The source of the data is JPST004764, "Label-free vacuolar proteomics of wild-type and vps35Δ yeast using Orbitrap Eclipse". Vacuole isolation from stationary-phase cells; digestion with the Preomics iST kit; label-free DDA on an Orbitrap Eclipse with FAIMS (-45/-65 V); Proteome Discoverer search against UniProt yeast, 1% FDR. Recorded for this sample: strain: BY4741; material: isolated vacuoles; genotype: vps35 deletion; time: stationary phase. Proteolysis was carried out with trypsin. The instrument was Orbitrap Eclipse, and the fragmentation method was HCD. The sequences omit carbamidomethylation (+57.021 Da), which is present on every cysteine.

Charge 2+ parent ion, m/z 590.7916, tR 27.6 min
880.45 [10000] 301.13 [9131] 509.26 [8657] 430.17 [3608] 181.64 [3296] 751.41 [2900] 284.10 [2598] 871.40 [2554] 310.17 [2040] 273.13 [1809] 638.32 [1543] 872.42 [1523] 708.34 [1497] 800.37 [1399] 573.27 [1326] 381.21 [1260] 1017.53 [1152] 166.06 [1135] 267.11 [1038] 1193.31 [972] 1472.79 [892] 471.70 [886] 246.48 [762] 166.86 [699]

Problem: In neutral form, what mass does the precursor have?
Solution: Take the m/z, subtract 1.00728, multiply what remains by 2, and you get 1179.569 Da.

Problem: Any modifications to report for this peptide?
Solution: No, nothing to report.

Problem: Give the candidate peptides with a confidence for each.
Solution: YHEIWAAYK
Match confidence: almost certain

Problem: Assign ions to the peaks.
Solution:
- int. HE, 267.11
- a(2), 273.13
- b(2), 301.13
- y(2), 310.17
- y(3), 381.21
- b(3), 430.17
- y(8)++, 509.26
- y(5), 638.32
- y(6), 751.41
- b(6), 800.37
- b(7), 871.40
- y(7), 880.45

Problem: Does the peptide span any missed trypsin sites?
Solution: No missed cleavages.

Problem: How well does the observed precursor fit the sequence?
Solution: Theory gives m/z 590.7929; the error is then -2.2 ppm.